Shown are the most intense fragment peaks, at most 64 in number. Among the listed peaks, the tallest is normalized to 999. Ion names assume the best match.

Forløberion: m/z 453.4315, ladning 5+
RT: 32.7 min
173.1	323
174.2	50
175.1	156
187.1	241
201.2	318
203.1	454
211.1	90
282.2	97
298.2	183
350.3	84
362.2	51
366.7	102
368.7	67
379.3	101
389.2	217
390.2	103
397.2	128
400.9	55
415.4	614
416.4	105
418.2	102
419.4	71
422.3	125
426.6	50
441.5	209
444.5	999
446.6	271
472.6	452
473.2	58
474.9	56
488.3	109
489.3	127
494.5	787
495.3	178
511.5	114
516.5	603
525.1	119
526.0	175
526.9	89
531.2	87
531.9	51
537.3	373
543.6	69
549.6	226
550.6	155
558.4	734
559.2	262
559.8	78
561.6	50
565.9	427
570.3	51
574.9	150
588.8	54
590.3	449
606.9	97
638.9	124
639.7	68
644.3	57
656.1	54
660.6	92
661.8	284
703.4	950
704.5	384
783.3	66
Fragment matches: 175.1 -> y1, 298.2 -> y5 2+, 415.4 -> y7 2+, 494.5 -> y9 2+, 558.4 -> y10 2+, 187.1 -> b2, 474.9 -> b8 2+, 525.1 -> b9 2+, 574.9 -> b10 2+, 638.9 -> b11 2+, 282.2 -> b3-H2O, 565.9 -> b10-H2O 2+, 366.7 -> y6 2+ or y10-H2O 3+
Rank 1: VSIYHC[Carbamidomethyl]GMTVQSAPHLGHIR, fairly high
Modified residues: carbamidomethylation on C6 | Molecular formula: C98H155N31O27S2 | Calculated monoisotopic mass: 2262.1150 Da | Precursor mass error: +2.7 ppm | Intensity explained: 28% | Bond coverage: 8 of 19 | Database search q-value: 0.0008 | Taxon: Cutibacterium granulosum | Order taken from the database: V1-S2, I3-M8, S12-A13, P14-H15, L16-I19

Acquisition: The specimen is from Cutibacterium granulosum DSM 20700. Cleaved with trypsin. The mass spectrometer used was Orbitrap Fusion Lumos, with CID as the fragmentation method. Fragment masses are of low resolution, good to about 0.5 m/z.